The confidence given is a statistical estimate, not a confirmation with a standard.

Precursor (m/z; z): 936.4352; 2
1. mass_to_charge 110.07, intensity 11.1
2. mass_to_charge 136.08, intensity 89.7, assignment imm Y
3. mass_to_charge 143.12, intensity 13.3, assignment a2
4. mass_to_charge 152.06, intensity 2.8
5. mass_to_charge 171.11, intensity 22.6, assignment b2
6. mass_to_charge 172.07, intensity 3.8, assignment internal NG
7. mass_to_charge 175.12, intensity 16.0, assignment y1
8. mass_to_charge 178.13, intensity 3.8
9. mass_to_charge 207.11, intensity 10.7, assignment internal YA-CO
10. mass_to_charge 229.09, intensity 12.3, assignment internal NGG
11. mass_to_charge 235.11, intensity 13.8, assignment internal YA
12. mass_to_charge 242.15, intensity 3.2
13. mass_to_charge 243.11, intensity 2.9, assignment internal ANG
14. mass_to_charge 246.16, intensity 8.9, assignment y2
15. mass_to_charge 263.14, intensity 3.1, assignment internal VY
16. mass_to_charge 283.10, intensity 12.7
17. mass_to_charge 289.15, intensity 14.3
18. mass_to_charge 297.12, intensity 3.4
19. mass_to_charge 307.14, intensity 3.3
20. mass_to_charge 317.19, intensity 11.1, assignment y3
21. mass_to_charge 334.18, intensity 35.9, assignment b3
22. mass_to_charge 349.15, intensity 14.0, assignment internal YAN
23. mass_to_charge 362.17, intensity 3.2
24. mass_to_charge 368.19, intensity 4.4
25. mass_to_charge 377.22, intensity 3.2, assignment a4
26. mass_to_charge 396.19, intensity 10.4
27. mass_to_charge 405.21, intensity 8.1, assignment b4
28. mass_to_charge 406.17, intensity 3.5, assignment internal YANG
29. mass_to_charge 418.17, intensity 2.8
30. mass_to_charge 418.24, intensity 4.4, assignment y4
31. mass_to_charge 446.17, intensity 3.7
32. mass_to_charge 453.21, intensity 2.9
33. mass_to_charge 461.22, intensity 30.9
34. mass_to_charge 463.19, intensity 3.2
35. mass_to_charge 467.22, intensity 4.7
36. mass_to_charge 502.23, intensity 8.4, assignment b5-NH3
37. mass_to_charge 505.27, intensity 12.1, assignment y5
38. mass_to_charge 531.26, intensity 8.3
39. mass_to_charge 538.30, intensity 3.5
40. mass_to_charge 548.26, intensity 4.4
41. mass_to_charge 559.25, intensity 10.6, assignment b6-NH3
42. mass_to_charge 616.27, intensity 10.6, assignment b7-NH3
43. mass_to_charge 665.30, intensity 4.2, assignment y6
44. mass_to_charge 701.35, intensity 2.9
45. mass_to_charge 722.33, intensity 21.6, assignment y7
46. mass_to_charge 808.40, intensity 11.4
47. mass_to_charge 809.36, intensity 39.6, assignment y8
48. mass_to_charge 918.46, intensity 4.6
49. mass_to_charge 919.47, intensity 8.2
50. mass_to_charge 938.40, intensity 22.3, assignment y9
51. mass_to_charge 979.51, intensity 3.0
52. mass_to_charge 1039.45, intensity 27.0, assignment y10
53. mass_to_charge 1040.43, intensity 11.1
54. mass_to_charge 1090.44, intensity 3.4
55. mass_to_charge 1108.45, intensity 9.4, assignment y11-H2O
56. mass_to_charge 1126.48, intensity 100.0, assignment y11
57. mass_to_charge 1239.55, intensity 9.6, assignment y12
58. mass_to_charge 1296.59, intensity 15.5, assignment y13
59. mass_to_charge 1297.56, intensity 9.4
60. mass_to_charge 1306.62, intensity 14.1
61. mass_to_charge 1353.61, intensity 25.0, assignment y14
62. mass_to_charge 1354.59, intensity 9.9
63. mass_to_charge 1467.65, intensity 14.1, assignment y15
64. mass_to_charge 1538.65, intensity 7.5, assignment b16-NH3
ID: AVYANGGISTESGC(cam)STAAR
ID confidence: 99%
PTMs: carbamidomethylation on C14
Molecular formula: C75H122N24O30S
Calculated monoisotopic mass: 1870.8479 Da
Bond coverage: 17 of 18
Protein match: Translation initiation factor eIF2B subunit beta (NCU08952, Q1K6L3)
Species: Neurospora crassa
Observed mass: 1870.856 Da
Stretches of unproven order: A1-V2

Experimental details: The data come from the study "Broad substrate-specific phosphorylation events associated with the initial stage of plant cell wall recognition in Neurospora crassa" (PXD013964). Source species: Neurospora crassa. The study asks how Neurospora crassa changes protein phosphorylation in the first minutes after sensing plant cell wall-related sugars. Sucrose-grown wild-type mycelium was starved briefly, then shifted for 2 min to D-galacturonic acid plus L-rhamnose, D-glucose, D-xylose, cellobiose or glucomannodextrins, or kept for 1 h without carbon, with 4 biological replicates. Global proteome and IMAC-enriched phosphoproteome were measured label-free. Recorded for this sample: strain: FGSC 2489; genotype: wild type; medium: Vogel's salts, pre-grown on 2% sucrose; treatment: glucomannodextrins; dose: 2 mM; time: 2 minute. Enzyme used for proteolysis: trypsin. Recorded on Q Exactive.